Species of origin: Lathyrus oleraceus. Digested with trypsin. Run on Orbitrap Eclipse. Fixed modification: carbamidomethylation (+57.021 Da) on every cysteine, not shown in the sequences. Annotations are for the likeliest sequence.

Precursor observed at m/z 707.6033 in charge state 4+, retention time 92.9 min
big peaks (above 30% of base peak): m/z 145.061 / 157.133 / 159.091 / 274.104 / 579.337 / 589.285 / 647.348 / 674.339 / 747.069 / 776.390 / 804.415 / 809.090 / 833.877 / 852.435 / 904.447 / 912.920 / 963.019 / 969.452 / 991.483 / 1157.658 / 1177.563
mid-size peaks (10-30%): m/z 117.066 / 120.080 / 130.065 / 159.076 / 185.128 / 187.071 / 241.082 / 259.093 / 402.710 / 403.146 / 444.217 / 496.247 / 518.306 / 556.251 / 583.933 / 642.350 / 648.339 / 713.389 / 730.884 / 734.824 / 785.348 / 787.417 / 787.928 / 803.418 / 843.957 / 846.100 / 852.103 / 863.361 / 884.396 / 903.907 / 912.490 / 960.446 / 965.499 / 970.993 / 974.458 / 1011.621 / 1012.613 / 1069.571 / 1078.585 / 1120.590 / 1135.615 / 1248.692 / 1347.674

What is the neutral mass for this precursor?
2826.384 Da, found by subtracting 1.00728 from the m/z and multiplying the difference by 4.

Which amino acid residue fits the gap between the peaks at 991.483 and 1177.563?
Measured gap 186.080 versus residue mass 186.079: a match to tryptophan (W).

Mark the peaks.
| m/z | ion |
|---|---|
| 518.306 | y5 |
| 647.348 | y6 +E |
| 776.390 | y7 +E |
| 904.447 | y8 +Q |
| 991.483 | y9 +S |
| 496.247 | y9^2 |
| 1177.563 | y10 +W |
| 589.285 | y10^2 |
| 1347.674 | y12 +GI |
| 674.339 | y12^2 |
| 730.884 | y13^2 +I |
| 787.417 | y14^2 +L |
| 843.957 | y15^2 +L |
| 912.490 | y16^2 +H |
| 963.019 | y17^2 +T |
| 642.350 | y17^3 |
| 1069.571 | y19^2 +NV |
| 713.389 | y19^3 |
| 747.069 | y20^3 +T |
| 809.090 | y22^3 +GE |
| 852.103 | y23^3 +E |
| 145.061 | b2 +SG |
| 274.104 | b3 +E |
| 403.146 | b4 +E |
| 444.217 | y8-NH3^2 |
| 974.458 | y9-NH3 |
| 117.066 | a2 |
| 159.076 | internal SA |
| 187.071 | internal GE |
| 241.082 | internal EE-H2O |
| 259.093 | internal EE |
| 159.091 | Imm-W |
| 852.435 | y23^3 isotope |

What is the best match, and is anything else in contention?
1) SGEEGETNVTHLLIGIWSQEESAGRK [99%]

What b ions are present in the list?
b2, b3 and b4.